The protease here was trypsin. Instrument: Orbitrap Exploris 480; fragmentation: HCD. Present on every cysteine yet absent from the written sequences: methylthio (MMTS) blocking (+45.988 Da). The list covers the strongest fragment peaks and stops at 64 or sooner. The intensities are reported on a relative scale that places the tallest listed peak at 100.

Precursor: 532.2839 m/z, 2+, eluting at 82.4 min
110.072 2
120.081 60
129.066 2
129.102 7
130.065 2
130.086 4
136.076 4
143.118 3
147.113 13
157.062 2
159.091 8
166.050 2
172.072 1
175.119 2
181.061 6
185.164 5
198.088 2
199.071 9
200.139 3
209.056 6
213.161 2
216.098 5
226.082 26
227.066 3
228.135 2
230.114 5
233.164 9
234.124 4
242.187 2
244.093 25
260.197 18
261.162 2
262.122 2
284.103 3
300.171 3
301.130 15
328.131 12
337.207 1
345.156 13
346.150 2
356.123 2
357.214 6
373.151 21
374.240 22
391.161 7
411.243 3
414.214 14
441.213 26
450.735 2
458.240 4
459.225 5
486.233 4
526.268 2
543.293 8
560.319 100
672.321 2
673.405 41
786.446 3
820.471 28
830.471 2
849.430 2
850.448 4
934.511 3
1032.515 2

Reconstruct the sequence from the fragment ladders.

The precursor at m/z 532.2839, charge 2+, has a neutral mass of 1062.553 Da.

The y-ion series, read from the C-terminus, with a start of 19.018 (water plus a proton):
y1 147.113: +128.095 = K
y2 260.197: +113.084 = L/I
y3 374.240: +114.043 = N
y4 560.319: +186.079 = W
y5 673.405: +113.086 = L/I
y6 820.471: +147.066 = F
y7 934.511: +114.040 = N
Beyond the last y ion, up to the whole peptide (MH+): 129.05 = E

We read the b series from the N-terminus, starting from a proton (1.007):
b2 244.093: +243.086 = a gap that could be D + Q, or E + N, or G + W
b3 391.161: +147.068 = F

ENFIWNLK is the matched peptide, and its calculated mass is 1062.550 Da. The steps do not tell L from I, so the letters chosen there are not shown by the ladders.

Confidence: almost certain, 99%
Explained peaks: immonium F 120.08, y1-18 129.10, y1-17 130.09, y1 147.11, immonium W 159.09, int. NL-28 200.14, a2 216.10, b2-18 226.08, b2-17 227.07, int. NL 228.14, int. FI-28 233.16, y2-18 242.19, b2 244.09, y2 260.20, int. FI 261.16, int. IW 300.17, int. WN 301.13, y5(2+) 337.21, y3-17 357.21, b3-18 373.15, y3 374.24, b3 391.16, int. IWN 414.21, b4-18 486.23, y4-17 543.29, y4 560.32, y5 673.41, y6 820.47, y7 934.51